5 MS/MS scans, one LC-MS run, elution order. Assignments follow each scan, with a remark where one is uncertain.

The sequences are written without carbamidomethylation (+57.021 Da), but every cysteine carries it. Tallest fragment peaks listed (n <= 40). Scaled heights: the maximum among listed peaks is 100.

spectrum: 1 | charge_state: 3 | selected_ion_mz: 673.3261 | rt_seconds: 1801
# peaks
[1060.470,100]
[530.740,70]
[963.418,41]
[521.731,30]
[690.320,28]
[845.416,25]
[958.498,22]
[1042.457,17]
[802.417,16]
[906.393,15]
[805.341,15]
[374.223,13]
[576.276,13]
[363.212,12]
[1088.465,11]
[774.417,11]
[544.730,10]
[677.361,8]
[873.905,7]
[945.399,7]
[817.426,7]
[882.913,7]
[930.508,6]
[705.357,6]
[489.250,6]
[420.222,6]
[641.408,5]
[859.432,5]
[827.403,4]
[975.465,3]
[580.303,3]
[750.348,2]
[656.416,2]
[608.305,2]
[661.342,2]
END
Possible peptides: {"VGPPPAPS(+27.99)GGLPGTDNSDQAR": "75%", "(+27.99)-VGPPPAPSGGLPGTDNSDQAR": "5%", "none of these": "20%"}
Neutral mass: 2016.956 Da
Ion assignments for the first candidate: y4 at 489.250 | y10-H2O++ at 521.731 | y10++ at 530.740 | y5 at 576.276 | y6 at 690.320 | y15++ at 750.348 | y7 at 805.341 | a10 at 817.426 | b10-H2O at 827.403 | b10 at 845.416 | y18-H2O++ at 873.905 | y18++ at 882.913 | y8 at 906.393 | a11 at 930.508 | y9-H2O at 945.399 | b11 at 958.498 | y9 at 963.418 | y10-H2O at 1042.457 | y10 at 1060.470

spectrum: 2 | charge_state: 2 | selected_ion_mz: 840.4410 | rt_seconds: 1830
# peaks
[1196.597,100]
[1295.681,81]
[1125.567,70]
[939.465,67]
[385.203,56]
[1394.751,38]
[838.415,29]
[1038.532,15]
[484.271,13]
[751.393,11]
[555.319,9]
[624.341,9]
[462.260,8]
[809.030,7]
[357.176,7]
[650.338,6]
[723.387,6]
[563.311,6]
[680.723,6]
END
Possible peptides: {"DAVVVASVTSTSTVESK": "99%"}
Formula: C70H122N18O29
Intensity explained: 95%
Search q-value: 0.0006
Neutral mass: 1678.867 Da
Stretches of unproven order: D1-V3, V14-K17
Ion assignments: b4 at 385.203 | y4 at 462.260 | b5 at 484.271 | b6 at 555.319 | y5 at 563.311 | b7-H2O at 624.341 | y6 at 650.338 | y7 at 751.393 | y8 at 838.415 | y9 at 939.465 | y10 at 1038.532 | y11 at 1125.567 | y12 at 1196.597 | y13 at 1295.681 | y14 at 1394.751

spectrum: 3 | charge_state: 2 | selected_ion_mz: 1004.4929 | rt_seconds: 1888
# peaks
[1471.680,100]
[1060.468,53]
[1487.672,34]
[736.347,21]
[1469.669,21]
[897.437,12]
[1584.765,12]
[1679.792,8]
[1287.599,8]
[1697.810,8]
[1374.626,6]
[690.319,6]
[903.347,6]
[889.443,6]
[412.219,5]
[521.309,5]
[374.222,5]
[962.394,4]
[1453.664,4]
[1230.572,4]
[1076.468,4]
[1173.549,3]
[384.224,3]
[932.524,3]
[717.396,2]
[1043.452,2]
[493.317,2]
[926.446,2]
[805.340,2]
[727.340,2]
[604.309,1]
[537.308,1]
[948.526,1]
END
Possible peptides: {"VGGPP(+15.99)LPSGGLPGTDNSDQAR": "70%", "none of these": "30%"}
Neutral mass: 2006.971 Da
Ion assignments: PSGGL internal at 412.219 | b6 at 537.308 | y6 at 690.319 | y15-H2O++ at 727.340 | y15++ at 736.347 | y7 at 805.340 | y19++ at 926.446 | b11 at 948.526 | y10-NH3 at 1043.452 | y10 at 1060.468 | y11 at 1173.549 | y12 at 1230.572 | y13 at 1287.599 | y14 at 1374.626 | y15-H2O at 1453.664 | y15 at 1471.680 | y16 at 1584.765 | y17-H2O at 1679.792 | y17 at 1697.810

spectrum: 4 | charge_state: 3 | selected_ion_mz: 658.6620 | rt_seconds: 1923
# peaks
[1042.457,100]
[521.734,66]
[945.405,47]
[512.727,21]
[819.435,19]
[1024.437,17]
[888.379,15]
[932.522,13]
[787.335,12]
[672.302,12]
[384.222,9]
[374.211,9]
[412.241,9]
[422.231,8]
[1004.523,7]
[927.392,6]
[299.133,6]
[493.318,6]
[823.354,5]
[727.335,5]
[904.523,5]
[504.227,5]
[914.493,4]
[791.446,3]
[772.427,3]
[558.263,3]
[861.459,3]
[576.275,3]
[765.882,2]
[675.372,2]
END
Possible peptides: {"VGGPPLPSGGLPGTDNSD(-18.01)QAR": "25%", "VGGPPLPSGGLPGTD(-18.01)NSDQAR": "10%", "none of these": "65%"}
Neutral mass: 1972.964 Da
Ion assignments for the first candidate: PSGG internal at 299.133 | y3 at 374.211 | y10-H2O++ at 512.727 | y10++ at 521.734 | y5 at 558.263 | y6 at 672.302 | y15++ at 727.335 | y7 at 787.335 | a10 at 791.446 | b10 at 819.435 | y8 at 888.379 | a11 at 904.523 | y9-H2O at 927.392 | b11 at 932.522 | y9 at 945.405 | y10-H2O at 1024.437 | y10 at 1042.457

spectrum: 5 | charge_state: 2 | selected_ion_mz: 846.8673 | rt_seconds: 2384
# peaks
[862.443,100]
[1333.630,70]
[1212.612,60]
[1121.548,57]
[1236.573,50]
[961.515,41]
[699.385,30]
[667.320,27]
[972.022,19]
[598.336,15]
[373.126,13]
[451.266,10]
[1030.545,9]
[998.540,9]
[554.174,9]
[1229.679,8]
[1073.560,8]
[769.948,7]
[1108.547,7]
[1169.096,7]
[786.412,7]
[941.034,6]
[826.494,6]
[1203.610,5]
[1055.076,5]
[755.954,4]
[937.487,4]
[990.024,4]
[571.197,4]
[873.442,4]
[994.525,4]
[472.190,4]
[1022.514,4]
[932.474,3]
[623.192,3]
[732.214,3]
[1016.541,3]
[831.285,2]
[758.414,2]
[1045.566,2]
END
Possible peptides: {"EDDPDCVYTFYLR": "99%"}
Formula: C75H105N17O26S
Intensity explained: 66%
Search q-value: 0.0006
Neutral mass: 1691.720 Da
Stretches of unproven order: E1-D3, Y11-R13
Ion assignments: y3 at 451.266 | PDCV internal at 472.190 | b5-H2O at 554.174 | y4 at 598.336 | y10++ at 667.320 | y5 at 699.385 | b6 at 732.214 | b7 at 831.285 | y6 at 862.443 | y7 at 961.515 | y8 at 1121.548 | y9 at 1236.573 | y10 at 1333.630

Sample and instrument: Biological source: Arabidopsis thaliana. Protease used: trypsin. Measured on Q Exactive.